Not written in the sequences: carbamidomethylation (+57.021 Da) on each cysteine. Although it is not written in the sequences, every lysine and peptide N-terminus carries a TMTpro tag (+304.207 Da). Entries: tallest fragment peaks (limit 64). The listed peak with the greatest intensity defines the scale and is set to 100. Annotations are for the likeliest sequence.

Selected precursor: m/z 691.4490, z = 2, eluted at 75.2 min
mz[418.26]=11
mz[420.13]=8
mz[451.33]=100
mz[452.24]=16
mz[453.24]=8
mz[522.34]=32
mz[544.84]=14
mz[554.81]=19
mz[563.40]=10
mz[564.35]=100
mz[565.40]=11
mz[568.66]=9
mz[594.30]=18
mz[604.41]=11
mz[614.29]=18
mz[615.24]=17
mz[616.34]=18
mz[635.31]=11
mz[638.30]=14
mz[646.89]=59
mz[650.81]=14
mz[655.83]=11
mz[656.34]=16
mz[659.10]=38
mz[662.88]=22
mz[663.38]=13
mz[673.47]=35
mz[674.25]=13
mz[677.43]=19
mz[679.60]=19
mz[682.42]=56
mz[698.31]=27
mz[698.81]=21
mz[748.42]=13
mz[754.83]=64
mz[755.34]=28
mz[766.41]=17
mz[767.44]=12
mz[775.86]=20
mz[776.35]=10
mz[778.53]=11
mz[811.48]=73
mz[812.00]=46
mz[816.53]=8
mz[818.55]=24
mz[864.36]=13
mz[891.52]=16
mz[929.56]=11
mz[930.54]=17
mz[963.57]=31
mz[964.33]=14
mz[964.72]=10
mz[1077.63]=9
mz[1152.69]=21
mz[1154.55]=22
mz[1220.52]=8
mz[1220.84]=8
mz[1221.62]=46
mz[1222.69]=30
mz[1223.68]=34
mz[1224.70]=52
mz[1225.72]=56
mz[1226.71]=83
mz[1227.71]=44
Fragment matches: y1 +K 451.33; y2 +L 564.35; y3 +D 679.60; y4 +V 778.53; y5 +I 891.52; b3 +SVI 604.41; b5 +VD 818.55; precursor-H2O(2+) 682.42; y1 13C 452.24; y2 13C 565.40
Proposed peptide: SVIVDLK (firm)
Bond coverage: 5 of 6 | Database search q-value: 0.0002

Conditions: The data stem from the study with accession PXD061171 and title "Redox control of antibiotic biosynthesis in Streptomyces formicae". Taxonomy: Streptomyces formicae. Experimental condition: material: whole-cell biomass; medium: SFM agar; time: 5 days growth. For digestion, trypsin was used. MS2 spectra: CID, acquired on Orbitrap Eclipse. Low-resolution MS/MS; allow 0.5 m/z on fragment masses.